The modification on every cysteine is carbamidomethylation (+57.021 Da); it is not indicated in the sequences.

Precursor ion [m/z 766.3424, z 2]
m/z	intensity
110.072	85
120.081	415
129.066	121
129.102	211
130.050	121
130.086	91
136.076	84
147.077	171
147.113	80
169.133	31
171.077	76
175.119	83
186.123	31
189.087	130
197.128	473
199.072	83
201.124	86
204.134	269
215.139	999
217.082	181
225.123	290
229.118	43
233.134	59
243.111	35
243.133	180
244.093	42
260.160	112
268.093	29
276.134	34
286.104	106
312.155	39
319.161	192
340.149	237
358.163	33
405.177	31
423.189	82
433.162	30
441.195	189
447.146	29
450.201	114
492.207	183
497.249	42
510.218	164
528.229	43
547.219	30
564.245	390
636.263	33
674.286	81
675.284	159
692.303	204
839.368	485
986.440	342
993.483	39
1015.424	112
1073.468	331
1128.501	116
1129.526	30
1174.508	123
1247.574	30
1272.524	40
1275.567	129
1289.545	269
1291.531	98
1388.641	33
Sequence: EIDTSFFQNMDGK
Conf.: 0.99
Mods: none | Molecular formula: C66H98N16O24S | Calculated monoisotopic mass: 1530.6661 Da | Mass error: +2.7 ppm | Explained intensity: 68% | Backbone bonds with an ion: 11 of 12 | Organism: Homo sapiens | Order not shown by the fragments: E1-I2
Assigned peaks: a_2 (215.139); y_7 (839.368); immonium F (120.081); y_5 (564.245); y_8 (986.440); y_9 (1073.468); b_2-H2O (225.123); y_11 (1289.545); y_2 (204.134); b_3-H2O (340.149); y_1-H2O (129.102); y_6 (692.303); y_3 (319.161); b_4-H2O (441.195); internal DT (217.082); b_2 (243.133); internal TS (189.087); y_10 (1174.508); y_4 (450.201); y_1-NH3 (130.086); internal ID-CO (201.124); internal DT-H2O (199.072); y_6-H2O (674.286); y_1 (147.113); internal TS-H2O (171.077); internal ID (229.118); b_5-H2O (528.229); y_11-NH3 (1272.524); internal FQ (276.134); b_3 (358.163); y_2-H2O (186.123); y_5-NH3 (547.219)

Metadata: Species sampled: Homo sapiens. Experimental condition: material: peripheral blood mononuclear cell nuclear extract; treatment: none (nuclear proteome); extract: nuclear extract, FASP digest; method: label-free, SAX fractionation; fraction: SAX pH 3. Fragmented by HCD.